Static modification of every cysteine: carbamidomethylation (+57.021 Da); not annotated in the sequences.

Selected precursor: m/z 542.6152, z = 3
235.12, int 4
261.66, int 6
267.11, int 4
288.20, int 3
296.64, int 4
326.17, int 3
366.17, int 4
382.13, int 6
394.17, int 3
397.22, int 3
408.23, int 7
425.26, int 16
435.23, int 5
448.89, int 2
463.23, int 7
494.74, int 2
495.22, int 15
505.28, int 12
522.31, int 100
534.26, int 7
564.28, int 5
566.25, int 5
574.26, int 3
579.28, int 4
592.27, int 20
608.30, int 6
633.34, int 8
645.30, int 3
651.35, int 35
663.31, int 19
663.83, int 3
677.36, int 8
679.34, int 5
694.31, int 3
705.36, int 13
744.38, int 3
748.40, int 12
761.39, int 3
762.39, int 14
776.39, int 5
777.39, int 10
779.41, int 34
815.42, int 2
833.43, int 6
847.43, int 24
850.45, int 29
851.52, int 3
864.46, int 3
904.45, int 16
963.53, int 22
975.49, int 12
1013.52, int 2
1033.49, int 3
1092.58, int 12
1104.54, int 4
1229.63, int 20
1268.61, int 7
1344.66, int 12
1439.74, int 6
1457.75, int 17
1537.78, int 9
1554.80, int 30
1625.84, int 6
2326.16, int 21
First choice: APLDHELAQEPHLR
Match confidence: very strong
Calculated mass: 1624.8322 Da
Intensity explained: 81%
Protein: Chloride intracellular channel protein 3 (Clic3, Q9D7P7)
Species: Mus musculus
Precursor neutral mass: 1624.824 Da
Order not fixed by the main ion series: L13-R14
Fragment ions: 288.20 y2, 425.26 y3, 522.31 y4, 261.66 y4++, 651.35 y5, 779.41 y6, 850.45 y7, 963.53 y8, 1092.58 y9, 1229.63 y10, 1344.66 y11, 448.89 y11+++, 1457.75 y12, 1554.80 y13, 534.26 b5, 663.31 b6, 776.39 b7, 847.43 b8, 975.49 b9, 1104.54 b10, 408.23 y3-NH3, 505.28 y4-NH3, 633.34 y5-H2O, 762.39 y6-NH3, 833.43 y7-NH3, 663.83 y11-H2O++, 1439.74 y12-H2O, 1537.78 y13-NH3, 645.30 b6-H2O, 748.40 a7, 1625.84 p, 235.12 internal PH, 267.11 internal HE, 326.17 internal PLD, 366.17 internal LDH, 382.13 internal DHE, 463.23 internal PLDH, 495.22 internal LDHE, 592.27 internal PLDHE, 705.36 internal PLDHEL

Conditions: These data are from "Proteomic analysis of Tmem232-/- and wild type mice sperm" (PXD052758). The origin of the sample is Mus musculus. Conditions of this sample: material: sperm from caudal epididymis; time: 8 weeks old; multiplexed genotypes: Tmem232 knockout and wild type. Enzymatic digestion was performed using trypsin. The peptides were measured on timsTOF Pro. The software merged each recognised isotope cluster into one peak at charge 1.